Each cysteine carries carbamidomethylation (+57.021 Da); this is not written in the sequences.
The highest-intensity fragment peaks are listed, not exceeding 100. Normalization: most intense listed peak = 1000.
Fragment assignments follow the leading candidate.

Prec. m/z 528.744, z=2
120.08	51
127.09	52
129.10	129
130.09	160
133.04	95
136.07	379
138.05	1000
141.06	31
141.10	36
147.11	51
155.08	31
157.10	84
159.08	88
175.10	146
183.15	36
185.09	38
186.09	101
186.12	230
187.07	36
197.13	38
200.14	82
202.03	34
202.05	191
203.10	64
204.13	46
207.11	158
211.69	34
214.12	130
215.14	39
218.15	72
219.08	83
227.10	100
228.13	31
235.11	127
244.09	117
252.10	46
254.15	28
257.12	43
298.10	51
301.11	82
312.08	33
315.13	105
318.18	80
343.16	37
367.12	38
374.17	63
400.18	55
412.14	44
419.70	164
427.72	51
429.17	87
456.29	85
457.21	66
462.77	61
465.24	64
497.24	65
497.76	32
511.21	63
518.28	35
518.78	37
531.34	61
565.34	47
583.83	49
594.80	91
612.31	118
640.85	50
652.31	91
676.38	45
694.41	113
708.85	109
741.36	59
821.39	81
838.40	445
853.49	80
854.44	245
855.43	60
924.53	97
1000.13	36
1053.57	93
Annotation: 147.11 y1 | 204.13 y2 | 318.18 y3 | 465.24 y4 | 612.31 y5 | 741.36 y6 | 838.40 y7 | 419.70 y7^2 | 219.08 b2 | 129.10 y1-H2O | 130.09 y1-NH3 | 186.12 y2-H2O | 155.08 b2-CH4SO | 120.08 imm F
Call: AM[Oxidation]PEFFNGK
Match confidence: firm
Runners-up: none in contention
Modified residues: oxidation on M2
Calculated mass: 1055.4746 Da
Intensity explained: 23%
Protein match: SWI/SNF complex subunit SMARCC2 (swsn-1, H8ESF3)
Protein's organism: Caenorhabditis elegans

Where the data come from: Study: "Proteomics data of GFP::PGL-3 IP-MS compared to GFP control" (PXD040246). The sample originates from Caenorhabditis elegans. Sample conditions: material: embryos; treatment: heat stress (26 °C); extract: GFP-Trap immunoprecipitation. Digested with trypsin. Spectra were acquired by HCD fragmentation; the instrument was Orbitrap Exploris 480.